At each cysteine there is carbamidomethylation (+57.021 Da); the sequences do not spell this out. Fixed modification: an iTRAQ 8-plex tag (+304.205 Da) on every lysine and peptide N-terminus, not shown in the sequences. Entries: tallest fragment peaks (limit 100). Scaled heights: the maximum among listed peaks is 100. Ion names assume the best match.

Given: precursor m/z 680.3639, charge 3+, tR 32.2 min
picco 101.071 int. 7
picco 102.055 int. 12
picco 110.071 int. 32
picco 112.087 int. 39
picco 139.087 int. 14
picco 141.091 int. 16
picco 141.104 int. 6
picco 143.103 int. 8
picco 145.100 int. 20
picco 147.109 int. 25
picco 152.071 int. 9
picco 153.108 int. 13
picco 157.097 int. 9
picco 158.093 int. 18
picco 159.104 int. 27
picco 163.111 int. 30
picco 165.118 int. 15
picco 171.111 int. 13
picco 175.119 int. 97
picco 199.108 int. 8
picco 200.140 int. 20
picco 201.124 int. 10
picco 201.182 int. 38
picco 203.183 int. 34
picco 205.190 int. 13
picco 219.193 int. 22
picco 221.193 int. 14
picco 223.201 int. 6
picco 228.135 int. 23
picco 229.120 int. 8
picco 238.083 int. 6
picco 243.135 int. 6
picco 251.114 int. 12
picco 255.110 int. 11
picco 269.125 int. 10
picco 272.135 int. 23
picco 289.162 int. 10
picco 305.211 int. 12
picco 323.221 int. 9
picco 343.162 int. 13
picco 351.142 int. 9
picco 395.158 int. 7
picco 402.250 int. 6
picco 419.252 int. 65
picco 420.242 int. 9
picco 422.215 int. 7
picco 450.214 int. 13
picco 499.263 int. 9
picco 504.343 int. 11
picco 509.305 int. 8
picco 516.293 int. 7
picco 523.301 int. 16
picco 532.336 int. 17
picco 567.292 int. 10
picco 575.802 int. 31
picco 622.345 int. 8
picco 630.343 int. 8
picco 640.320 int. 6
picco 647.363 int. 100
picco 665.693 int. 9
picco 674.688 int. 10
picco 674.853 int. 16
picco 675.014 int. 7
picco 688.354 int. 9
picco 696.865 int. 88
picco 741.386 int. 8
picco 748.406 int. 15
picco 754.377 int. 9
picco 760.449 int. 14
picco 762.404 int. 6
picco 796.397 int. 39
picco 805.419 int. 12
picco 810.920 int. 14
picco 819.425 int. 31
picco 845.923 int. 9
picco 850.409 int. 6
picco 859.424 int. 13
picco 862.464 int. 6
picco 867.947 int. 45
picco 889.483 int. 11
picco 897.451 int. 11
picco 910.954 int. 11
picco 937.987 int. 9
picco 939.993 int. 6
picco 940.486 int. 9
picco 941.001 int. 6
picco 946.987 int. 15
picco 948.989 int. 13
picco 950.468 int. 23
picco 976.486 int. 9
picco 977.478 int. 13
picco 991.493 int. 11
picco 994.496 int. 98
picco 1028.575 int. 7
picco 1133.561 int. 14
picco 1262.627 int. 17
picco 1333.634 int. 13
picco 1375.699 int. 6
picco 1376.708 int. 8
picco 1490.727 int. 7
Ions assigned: no ion series assigned
Rank 1: no confident match

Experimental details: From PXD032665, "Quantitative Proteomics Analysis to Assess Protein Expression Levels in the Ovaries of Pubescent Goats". In terms of species, the sample is from Capra hircus. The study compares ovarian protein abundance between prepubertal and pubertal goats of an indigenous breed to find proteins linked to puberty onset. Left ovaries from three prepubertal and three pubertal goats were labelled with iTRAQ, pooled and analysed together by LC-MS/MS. The sample: strain: Anhui white goat; material: ovary; itraq mix: prepubertal and pubertal ovaries. The enzyme used for digestion was trypsin. The measurements were made on Q Exactive HF.